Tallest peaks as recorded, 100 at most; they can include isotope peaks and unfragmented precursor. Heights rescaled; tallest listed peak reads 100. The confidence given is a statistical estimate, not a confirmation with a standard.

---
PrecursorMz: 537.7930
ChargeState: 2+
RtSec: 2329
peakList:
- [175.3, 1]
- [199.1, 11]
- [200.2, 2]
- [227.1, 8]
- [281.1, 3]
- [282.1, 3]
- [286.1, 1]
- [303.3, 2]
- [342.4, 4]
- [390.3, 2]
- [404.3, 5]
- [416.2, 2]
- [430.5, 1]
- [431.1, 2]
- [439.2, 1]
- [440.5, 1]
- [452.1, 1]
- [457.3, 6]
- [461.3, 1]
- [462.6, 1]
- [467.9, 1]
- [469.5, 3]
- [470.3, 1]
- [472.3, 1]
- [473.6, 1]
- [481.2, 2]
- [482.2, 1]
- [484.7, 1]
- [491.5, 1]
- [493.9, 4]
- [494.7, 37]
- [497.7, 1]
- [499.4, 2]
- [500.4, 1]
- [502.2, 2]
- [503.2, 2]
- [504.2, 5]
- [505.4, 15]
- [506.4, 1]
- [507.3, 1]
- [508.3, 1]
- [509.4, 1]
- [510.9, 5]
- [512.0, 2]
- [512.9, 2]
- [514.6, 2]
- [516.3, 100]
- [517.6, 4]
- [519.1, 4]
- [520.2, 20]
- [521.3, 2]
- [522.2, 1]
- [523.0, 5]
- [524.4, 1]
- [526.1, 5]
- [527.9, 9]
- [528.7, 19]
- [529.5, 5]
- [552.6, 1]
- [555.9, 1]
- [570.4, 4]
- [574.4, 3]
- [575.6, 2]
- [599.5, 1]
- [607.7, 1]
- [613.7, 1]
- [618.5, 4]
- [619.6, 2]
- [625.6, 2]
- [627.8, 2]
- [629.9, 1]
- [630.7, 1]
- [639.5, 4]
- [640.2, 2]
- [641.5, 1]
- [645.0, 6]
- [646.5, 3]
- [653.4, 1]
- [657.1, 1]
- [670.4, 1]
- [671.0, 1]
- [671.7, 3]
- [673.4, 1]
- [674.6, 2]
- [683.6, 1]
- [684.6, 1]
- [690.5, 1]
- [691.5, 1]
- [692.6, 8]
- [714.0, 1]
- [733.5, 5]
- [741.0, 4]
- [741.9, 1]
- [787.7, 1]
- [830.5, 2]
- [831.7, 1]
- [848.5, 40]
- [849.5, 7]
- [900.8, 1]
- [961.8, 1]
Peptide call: LIN[+0.9840]DLTTQR, 0.99
Share of listed intensity explained: 29%
Bonds covered: 5 of 8
From protein: Myosin-2 (Myh2, G3UW82)
Taxon: Mus musculus
Neutral mass: 1073.571 Da
Order taken from the database: T7-R9
Labelled peaks: {"848.5": "y7", "528.7": "precursor-H2O++", "505.4": "y4", "199.1": "a2", "227.1": "b2", "849.5": "y7 isotope", "457.3": "b4", "733.5": "y6", "404.3": "y3", "570.4": "b5", "618.5": "y5", "342.4": "b3", "619.6": "y5 isotope", "506.4": "y4 isotope"}

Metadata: This one is from Mus musculus. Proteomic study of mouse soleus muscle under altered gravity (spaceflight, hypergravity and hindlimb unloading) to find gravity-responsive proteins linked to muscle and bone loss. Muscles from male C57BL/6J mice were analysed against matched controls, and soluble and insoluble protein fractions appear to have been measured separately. Proteolysis was carried out with trypsin. Instrument: LTQ Orbitrap Elite; fragmentation: CID. MS2 resolution: low (0.5 m/z tolerance).